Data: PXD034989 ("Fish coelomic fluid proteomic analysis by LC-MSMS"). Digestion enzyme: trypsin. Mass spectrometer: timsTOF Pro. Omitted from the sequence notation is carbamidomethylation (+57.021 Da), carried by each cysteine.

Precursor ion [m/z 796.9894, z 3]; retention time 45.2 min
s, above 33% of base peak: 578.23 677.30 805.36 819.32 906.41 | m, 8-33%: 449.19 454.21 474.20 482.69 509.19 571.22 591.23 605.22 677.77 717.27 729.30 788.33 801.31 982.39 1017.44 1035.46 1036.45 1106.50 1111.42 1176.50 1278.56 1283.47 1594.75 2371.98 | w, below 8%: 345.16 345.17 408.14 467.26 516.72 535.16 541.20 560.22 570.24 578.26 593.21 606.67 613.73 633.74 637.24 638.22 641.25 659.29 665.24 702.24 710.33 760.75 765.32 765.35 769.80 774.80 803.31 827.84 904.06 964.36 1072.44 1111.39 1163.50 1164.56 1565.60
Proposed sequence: CALEDETYEDGAETQVECNR - 99%
Mods: only the fixed ones | Chemical formula: C94H145N27O42S2 | Share of listed intensity explained: 67% | Bonds covered: 13 of 19 | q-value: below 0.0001 | Stretches of unproven order: C1-L3, D5-T7, C18-R20
Ion assignments: b3 at 345.16 | internal YED at 408.14 | y3 at 449.19 | b4 at 474.20 | internal DETY at 509.19 | y4-H2O at 560.22 | b5-H2O at 571.22 | y4 at 578.23 | y5-H2O at 659.29 | y5 at 677.30 | y6-NH3 at 788.33 | b7-H2O at 801.31 | y6 at 805.36 | b7 at 819.32 | y14-NH3 2+ at 827.84 | y7 at 906.41 | b8-H2O at 964.36 | b8 at 982.39 | y8-H2O at 1017.44 | y8 at 1035.46 | y9 at 1106.50 | b9 at 1111.42 | y10 at 1163.50 | y11 at 1278.56 | b11 at 1283.47